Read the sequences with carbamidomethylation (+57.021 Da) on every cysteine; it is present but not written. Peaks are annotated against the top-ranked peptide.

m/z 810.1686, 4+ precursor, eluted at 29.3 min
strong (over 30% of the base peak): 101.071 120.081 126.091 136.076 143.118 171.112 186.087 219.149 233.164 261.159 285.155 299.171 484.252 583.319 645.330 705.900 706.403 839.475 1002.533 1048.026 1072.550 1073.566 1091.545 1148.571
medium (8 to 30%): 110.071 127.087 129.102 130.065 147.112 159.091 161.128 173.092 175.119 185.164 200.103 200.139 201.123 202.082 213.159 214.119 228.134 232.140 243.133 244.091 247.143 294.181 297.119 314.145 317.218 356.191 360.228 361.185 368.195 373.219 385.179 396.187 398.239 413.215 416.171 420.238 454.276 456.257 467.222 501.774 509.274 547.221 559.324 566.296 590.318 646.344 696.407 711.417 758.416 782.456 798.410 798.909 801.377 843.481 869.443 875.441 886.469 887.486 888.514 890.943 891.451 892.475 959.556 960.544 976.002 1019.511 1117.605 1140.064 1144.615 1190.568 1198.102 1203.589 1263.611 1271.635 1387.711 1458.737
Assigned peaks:
y1 +K	147.11
y3 +GL	317.22
y4 +H	454.28
y6 +SK(ac)	711.42
y7 +A	782.46
y8 +G	839.48
y8^2+	420.24
y9 +Y	1002.53
y9^2+	501.77
y10 +A	1073.57
y11 +A	1144.62
y13 +GW	1387.71
y14 +A	1458.74
y15^2+ +H	798.41
y17^2+ +NA	890.94
y19^2+ +GL	976.00
y20^2+ +S	1019.51
y21^2+ +G	1048.03
y22^2+ +S	1091.55
y23^2+ +N	1148.57
y24^2+ +V	1198.10
y25^2+ +F	1271.64
b2 +VA	171.11
b3 +Q	299.17
b4 +G	356.19
b5 +Q	484.25
b6 +V	583.32
b7 +I	696.41
b8 +F	843.48
y1-H2O	129.10
y23-NH3^2+	1140.06
b5-NH3	467.22
b6-NH3	566.30
a2	143.12
a5	456.26
int VI-CO	185.16
int QG	186.09
int AQ	200.10
int QV-CO	200.14
int NS	202.08
int VI	213.16
int VN	214.12
int FV-CO	219.15
int QV	228.13
int IF-CO	233.16
int FV	247.14
int IF	261.16
int GQV	285.16
int QGQ	314.15
int VIF	360.23
int FVN	361.19
int GQVI	398.24
int QGQV	413.22
Imm-Q	101.07
Imm-H	110.07
Imm-F	120.08
Imm-K(ac)-NH3	126.09
Imm-Y	136.08
Imm-W	159.09
y15^2+ isotope	798.91
y17^2+ isotope	891.45
Peptide: VAQGQVIFVNSGSGLNAHAGWAAYGASK(ac)HGLK
Chance of being right: 0.99
Other contenders: none found
Modified residues: acetylation on K28; Precursor error: -0.8 ppm; Intensity explained: 70%; Backbone bonds with an ion: 25 of 31; From protein: Oxidoreductase (SCO5492, Q9Z587); Residues: 124-155; Taxon: Streptomyces coelicolor

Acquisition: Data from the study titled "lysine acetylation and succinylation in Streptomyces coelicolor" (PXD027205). Species: Streptomyces coelicolor. The study maps lysine acetylation and succinylation in Streptomyces coelicolor and tests how deleting the sirtuin-type deacylases CobB1 and CobB2 changes them. Wild type was profiled for the acetylome, and wild type, ∆SccobB1 and ∆SccobB2 were quantified in three biological replicates after antibody enrichment of acetylated or succinylated peptides. Sample details: strain: M145; material: mycelium cells; medium: TSB with 50 mM glucose; time: log phase, 2 days. Digestion: trypsin. Fragmentation by HCD; spectra measured on Q Exactive HF-X.